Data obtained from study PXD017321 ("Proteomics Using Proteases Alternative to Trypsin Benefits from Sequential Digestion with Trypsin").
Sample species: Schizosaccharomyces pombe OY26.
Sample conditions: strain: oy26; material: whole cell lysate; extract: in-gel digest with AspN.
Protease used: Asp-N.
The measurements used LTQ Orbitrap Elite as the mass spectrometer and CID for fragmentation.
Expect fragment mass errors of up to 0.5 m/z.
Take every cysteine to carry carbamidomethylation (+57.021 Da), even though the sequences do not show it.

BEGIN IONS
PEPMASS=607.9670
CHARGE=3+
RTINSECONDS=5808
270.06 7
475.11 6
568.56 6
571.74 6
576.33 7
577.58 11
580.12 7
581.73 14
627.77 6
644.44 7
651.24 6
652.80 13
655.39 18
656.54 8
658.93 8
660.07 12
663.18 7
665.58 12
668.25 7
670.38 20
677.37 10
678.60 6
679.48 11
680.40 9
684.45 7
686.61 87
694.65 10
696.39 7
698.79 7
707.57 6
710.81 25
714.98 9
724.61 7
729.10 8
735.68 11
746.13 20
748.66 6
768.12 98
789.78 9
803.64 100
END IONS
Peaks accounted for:
696.39	y6
577.58	y10²⁺
686.61	y12²⁺ +FA
768.12	y13²⁺ +Y
803.64	y14²⁺ +A
724.61	b13²⁺
677.37	y12-H2O²⁺
270.06	b3-H2O
651.24	b6-H2O
Suggested sequence: DTAYFASELKALHPVC (fairly high)
Molecular formula: C82H124N20O25S
Theoretical neutral mass: 1820.8767 Da
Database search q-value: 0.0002
From protein: Probable asparagine synthetase [glutamine-hydrolyzing] (asn1, P78753)
Organism: Schizosaccharomyces pombe
Order not fixed by the main ion series: D1-T2, F5-A6, S7-K10, A11-H13, P14-C16